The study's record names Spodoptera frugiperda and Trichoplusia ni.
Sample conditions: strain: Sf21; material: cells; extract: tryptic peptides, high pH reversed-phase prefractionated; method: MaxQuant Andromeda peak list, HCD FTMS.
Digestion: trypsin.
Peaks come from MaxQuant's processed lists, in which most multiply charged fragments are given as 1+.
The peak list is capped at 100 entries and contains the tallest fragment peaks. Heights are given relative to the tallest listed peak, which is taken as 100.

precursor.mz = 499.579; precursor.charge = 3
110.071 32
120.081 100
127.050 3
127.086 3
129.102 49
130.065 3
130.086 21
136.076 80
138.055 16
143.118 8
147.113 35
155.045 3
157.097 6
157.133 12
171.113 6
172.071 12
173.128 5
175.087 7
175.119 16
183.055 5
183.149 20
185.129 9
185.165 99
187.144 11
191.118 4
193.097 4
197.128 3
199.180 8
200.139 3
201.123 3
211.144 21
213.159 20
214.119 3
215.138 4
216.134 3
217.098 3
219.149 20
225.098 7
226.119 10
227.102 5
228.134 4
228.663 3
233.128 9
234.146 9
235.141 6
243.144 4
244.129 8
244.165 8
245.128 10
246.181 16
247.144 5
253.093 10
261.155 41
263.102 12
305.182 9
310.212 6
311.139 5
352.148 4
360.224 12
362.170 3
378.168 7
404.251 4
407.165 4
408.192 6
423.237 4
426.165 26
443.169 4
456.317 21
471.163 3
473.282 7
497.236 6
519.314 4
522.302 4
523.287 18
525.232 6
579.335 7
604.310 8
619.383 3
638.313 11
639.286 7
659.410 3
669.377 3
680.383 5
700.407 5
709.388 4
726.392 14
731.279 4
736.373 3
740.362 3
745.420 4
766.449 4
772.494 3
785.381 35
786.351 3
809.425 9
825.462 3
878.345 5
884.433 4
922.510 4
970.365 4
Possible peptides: {"AM(ox)DHPYFYPIVK": "favoured"}
Annotation:
110.071: imm H
120.081: imm F
129.102: y1-H2O
130.086: y1-NH3
136.076: imm Y
147.113: y1
228.663: y4^2+
246.181: y2
310.212: int. PIV
407.165: b4-CH4SO
408.192: int. PYF
443.169: a4
456.317: y4
471.163: b4
619.383: y5
731.279: b6
766.449: y6
878.345: b7